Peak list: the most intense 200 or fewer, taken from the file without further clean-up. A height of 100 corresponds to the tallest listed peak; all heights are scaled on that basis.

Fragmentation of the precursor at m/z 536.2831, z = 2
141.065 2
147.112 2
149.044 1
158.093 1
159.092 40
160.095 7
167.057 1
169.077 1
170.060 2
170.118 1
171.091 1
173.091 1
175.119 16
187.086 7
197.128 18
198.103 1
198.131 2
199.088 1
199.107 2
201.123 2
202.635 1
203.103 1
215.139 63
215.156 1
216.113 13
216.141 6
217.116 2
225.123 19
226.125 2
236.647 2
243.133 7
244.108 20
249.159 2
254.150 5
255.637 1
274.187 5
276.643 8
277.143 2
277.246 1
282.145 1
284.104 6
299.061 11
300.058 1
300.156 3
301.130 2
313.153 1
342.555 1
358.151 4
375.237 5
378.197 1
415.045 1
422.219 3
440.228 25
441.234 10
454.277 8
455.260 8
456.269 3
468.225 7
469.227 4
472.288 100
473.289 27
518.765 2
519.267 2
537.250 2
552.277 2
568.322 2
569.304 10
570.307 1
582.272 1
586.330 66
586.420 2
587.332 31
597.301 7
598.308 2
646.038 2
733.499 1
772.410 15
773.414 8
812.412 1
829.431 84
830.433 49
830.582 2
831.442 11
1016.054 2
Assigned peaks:
y1: 175.119
y2: 274.187
y3: 375.237
y4: 472.288
y4++: 236.647
y5: 586.330
y6: 772.410
y7: 829.431
b2: 243.133
b3: 300.156
y1-NH3: 158.093
y4-H2O: 454.277
y4-NH3: 455.260
y5-H2O: 568.322
y5-NH3: 569.304
y6-NH3++: 378.197
y7-NH3: 812.412
b2-H2O: 225.123
b3-H2O: 282.145
b4-H2O: 468.225
b5-H2O: 582.272
a2: 215.139
int PT: 199.107
int TV: 201.123
int GW-CO: 216.113
int GW: 244.108
int WN: 301.130
int NPT: 313.153
int GWN: 358.151
immonium W: 159.092
immonium W isotope: 160.095
a2 isotope: 216.141
int GW-CO isotope: 217.116
b2-H2O isotope: 226.125
b4-H2O isotope: 469.227
y4 isotope: 473.289
y5-NH3 isotope: 570.307
y5 isotope: 587.332
y6 isotope: 773.414
y7 isotope: 830.433
y7 2nd isotope: 831.442
Matches:
1. ELGWNPTVR [99%]
Modified residues: none; Molecular formula: C48H74N14O14; Theoretical neutral mass: 1070.5509 Da; Mass error: +0.7 ppm; Explained intensity: 82%; Species: Bdellovibrio bacteriovorus

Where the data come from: Conditions of this sample: organism: Bdellovibrio bacteriovorus; material: cells; extract: whole cell extract; method: Q Exactive, HCD, 120 min gradient. The digest was prepared with trypsin. Fragmentation type: HCD.